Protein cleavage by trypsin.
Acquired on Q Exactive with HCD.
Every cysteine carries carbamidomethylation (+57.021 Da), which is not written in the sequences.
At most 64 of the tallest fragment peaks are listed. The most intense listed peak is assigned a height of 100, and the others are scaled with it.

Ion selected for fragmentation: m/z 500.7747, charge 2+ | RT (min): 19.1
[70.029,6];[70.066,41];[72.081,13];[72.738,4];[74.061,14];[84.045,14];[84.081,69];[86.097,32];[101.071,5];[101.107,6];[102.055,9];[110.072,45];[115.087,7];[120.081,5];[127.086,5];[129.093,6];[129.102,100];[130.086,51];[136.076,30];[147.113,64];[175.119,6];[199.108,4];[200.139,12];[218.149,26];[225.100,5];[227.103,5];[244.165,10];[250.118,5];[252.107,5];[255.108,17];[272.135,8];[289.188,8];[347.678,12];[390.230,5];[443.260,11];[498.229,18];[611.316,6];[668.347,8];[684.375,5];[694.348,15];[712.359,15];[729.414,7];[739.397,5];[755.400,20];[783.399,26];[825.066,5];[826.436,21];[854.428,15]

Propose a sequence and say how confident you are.
DRPELTAAK 0.99

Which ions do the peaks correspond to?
{"70.066": "imm P", "74.061": "imm T", "84.045": "imm E-H2O", "84.081": "imm K-NH3", "86.097": "imm L/I", "101.107": "imm K", "102.055": "imm E", "129.102": "y1-H2O+", "130.086": "y1-NH3+", "147.113": "y1+", "199.108": "int(PE-CO)", "200.139": "y2-H2O+", "218.149": "y2+", "227.103": "int(PE)", "255.108": "b2-NH3+", "272.135": "b2+", "289.188": "y3+", "347.678": "b6-H2O++", "390.230": "y4+", "443.260": "y8++", "498.229": "b4+", "611.316": "b5+", "694.348": "b6-H2O+", "712.359": "b6+", "729.414": "y7+", "755.400": "a7+", "783.399": "b7+", "826.436": "a8+", "854.428": "b8+"}

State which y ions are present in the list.
y1, y2, y3, y4, y7 and y8.

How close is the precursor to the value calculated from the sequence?
The calculated m/z equals 500.7747; accordingly, the error equals -0.1 ppm.

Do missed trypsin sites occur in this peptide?
None present.